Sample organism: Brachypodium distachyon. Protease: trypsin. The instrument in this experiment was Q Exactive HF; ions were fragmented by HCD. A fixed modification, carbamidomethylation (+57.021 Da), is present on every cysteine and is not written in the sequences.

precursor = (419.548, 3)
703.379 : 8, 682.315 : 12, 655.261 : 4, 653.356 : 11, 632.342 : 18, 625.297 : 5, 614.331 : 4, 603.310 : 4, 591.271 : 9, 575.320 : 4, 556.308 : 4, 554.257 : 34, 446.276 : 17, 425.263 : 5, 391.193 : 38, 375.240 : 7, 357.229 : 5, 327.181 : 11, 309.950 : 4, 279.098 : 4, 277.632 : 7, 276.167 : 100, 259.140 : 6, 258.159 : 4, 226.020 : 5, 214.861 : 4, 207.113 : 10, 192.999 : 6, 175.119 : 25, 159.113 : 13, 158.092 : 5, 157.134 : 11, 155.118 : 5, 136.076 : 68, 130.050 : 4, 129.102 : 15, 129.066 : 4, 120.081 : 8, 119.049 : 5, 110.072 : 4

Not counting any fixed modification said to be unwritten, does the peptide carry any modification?
Yes, deamidation on Q5.

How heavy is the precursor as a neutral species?
1255.622 Da, where the mass equals 3 times (m/z − 1.00728).

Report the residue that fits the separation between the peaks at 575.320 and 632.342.
The two peaks differ by 57.022; this matches glycine (G), residue mass 57.021.

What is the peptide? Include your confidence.
1) KFVAQ(deam)GAYDTR, 99%

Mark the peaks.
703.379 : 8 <b7>, 682.315 : 12 <y6>, 655.261 : 4 <n/a>, 653.356 : 11 <n/a>, 632.342 : 18 <b6>, 625.297 : 5 <y5>, 614.331 : 4 <b6-H2O>, 603.310 : 4 <n/a>, 591.271 : 9 <n/a>, 575.320 : 4 <b5>, 556.308 : 4 <n/a>, 554.257 : 34 <y4>, 446.276 : 17 <b4>, 425.263 : 5 <n/a>, 391.193 : 38 <y3>, 375.240 : 7 <b3>, 357.229 : 5 <b3-H2O>, 327.181 : 11 <n/a>, 309.950 : 4 <n/a>, 279.098 : 4 <internal YD>, 277.632 : 7 <y4²⁺>, 276.167 : 100 <n/a>, 259.140 : 6 <n/a>, 258.159 : 4 <b2-H2O>, 226.020 : 5 <n/a>, 214.861 : 4 <n/a>, 207.113 : 10 <n/a>, 192.999 : 6 <n/a>, 175.119 : 25 <y1>, 159.113 : 13 <n/a>, 158.092 : 5 <y1-NH3>, 157.134 : 11 <n/a>, 155.118 : 5 <n/a>, 136.076 : 68 <immonium Y>, 130.050 : 4 <n/a>, 129.102 : 15 <n/a>, 129.066 : 4 <internal GA>, 120.081 : 8 <immonium F>, 119.049 : 5 <n/a>, 110.072 : 4 <n/a>

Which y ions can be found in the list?
y1, y3, y4, y5 and y6.